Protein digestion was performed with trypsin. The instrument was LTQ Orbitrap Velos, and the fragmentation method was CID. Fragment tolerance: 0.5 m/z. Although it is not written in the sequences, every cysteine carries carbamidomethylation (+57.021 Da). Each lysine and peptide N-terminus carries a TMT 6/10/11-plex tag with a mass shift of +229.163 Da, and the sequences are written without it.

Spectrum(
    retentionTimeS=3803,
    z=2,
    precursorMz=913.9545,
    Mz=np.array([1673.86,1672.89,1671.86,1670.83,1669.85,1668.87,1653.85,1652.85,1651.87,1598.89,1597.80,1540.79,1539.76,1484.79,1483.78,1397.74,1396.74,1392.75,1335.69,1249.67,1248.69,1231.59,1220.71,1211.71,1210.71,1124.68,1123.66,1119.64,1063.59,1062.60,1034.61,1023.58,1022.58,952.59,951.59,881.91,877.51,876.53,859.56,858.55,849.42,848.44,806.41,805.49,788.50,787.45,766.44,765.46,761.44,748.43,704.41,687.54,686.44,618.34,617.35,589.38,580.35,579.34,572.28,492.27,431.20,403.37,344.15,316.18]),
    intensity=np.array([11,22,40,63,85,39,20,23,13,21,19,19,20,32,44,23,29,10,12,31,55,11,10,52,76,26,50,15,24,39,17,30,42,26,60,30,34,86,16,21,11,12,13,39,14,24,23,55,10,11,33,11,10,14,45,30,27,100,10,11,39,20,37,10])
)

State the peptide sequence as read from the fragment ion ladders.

Precursor (2+) at m/z 913.9545: neutral mass 1825.894 Da.

y ladder as read from the C-terminus, with water plus a proton (19.018) as the base:
y? 492.27: +473.25 = an open gap
y? 579.34: +87.07 = S
y? 765.46: +186.12 = possibly W, or A + D, or E + G, or S + V (order not shown)
y? 951.59: +186.13 = W
y? 1022.58: +70.99 = A
y? 1123.66: +101.08 = T
y? 1210.71: +87.05 = S
y? 1396.74: +186.03 = W
y? 1483.78: +87.04 = S
Beyond the last y ion, up to the whole peptide (MH+): 343.12 = N with the terminal +229.16

For the b series, read from the N-terminus and start from a proton (1.007):
b1 344.15: +343.14 = N with the terminal +229.16
b2 431.20: +87.05 = S
b3 617.35: +186.15 = W
b4 704.41: +87.06 = S
b5 805.49: +101.08 = T
b6 876.53: +71.04 = A
b7 1062.60: +186.07 = W
b8 1119.64: +57.04 = G
b9 1248.69: +129.05 = E
b10 1335.69: +87.00 = S
b11 1392.75: +57.06 = G
b12 1539.76: +147.01 = F
b13 1652.85: +113.09 = L/I
From the last b ion up to MH+ less water: 156.04 = R

For the matched peptide, NSWSTAWGESGFIR, the calculated mass is 1825.895 Da. The masses do not tell L from I, so that choice is not read from the ladders.

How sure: near certain, 99%
Fragment matches: 579.34 -> y5, 876.53 -> b6, 1210.71 -> y11, 951.59 -> y8, 765.46 -> y7, 1248.69 -> b9, 1211.71 -> y11 M+1, 1123.66 -> y10, 617.35 -> b3, 1483.78 -> y13, 1022.58 -> y9, 805.49 -> b5, 1062.60 -> b7, 431.20 -> b2, 344.15 -> b1, 877.51 -> b6 M+1, 704.41 -> b4, 1484.79 -> y13 M+1, 1249.67 -> b9 M+1, 1023.58 -> y9 M+1, 589.38 -> a3, 1396.74 -> y12, 580.35 -> y5 M+1, 1124.68 -> y10 M+1, 952.59 -> y8 M+1, 1063.59 -> b7 M+1, 787.45 -> b5-H2O, 1652.85 -> b13, 766.44 -> y7 M+1, 1397.74 -> y12 M+1, 858.55 -> b6-H2O, 1539.76 -> b12, 403.37 -> a2, 1653.85 -> b13 M+1, 1540.79 -> b12 M+1, 1034.61 -> a7, 1119.64 -> b8, 618.34 -> b3 M+1, 806.41 -> b5 M+1, 848.44 -> a6, 1335.69 -> b10, 687.54 -> b4-NH3, 492.27 -> y4, 1231.59 -> b9-NH3, 748.43 -> y7-NH3, 1392.75 -> b11, 1220.71 -> a9, 686.44 -> b4-H2O, 316.18 -> a1